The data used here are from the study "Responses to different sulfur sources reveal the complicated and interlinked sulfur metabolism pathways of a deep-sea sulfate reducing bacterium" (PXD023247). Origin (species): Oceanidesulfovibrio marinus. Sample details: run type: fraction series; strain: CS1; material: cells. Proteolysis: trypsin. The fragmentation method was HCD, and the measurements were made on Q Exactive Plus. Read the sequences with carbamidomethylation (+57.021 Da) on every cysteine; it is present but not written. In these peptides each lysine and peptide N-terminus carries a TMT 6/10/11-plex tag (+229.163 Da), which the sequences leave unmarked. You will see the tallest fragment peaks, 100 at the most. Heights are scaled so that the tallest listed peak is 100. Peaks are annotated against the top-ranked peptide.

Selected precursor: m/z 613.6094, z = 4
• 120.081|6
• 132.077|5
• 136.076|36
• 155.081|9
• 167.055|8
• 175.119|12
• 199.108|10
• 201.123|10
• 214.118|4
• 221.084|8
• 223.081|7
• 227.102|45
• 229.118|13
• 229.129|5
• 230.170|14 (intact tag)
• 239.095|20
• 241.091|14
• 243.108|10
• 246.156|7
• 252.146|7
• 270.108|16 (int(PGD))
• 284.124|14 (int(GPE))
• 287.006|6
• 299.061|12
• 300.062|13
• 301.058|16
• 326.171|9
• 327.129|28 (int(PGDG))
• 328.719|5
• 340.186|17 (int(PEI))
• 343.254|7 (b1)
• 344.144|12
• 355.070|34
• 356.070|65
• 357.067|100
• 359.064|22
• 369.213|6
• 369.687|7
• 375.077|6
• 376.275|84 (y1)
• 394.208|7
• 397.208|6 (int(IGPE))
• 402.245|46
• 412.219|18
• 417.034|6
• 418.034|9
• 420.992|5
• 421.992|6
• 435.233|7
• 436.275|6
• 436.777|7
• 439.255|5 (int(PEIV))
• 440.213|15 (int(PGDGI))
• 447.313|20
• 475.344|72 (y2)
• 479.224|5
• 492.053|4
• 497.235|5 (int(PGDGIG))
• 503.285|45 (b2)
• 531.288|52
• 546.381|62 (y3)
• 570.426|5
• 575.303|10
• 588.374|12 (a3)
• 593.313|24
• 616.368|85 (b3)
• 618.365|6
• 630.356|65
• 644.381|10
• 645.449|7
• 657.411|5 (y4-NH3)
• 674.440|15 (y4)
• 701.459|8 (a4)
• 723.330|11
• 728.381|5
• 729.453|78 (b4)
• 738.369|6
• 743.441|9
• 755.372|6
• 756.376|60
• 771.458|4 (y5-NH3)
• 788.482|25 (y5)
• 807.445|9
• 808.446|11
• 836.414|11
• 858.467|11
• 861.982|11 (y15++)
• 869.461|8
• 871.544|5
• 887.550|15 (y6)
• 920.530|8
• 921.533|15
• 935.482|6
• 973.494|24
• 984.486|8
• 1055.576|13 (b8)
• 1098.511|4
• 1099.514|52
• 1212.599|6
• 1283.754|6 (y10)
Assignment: LCLIPGDGIGPEIVNQAVK, probability 99%
Mods: only the fixed ones
Chemical formula: C104[13C]8H189N25[15N]2O31S
Theoretical neutral mass: 2450.3973 Da
Explained intensity: 37%
Cleavages seen: 12 of 18
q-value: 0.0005
Protein: 3-isopropylmalate dehydrogenase (leuB, A0A6P1ZGP7)
Location: 5-23
Protein's organism: Oceanidesulfovibrio marinus
Order not fixed by the main ion series: P5-G8, G10-I13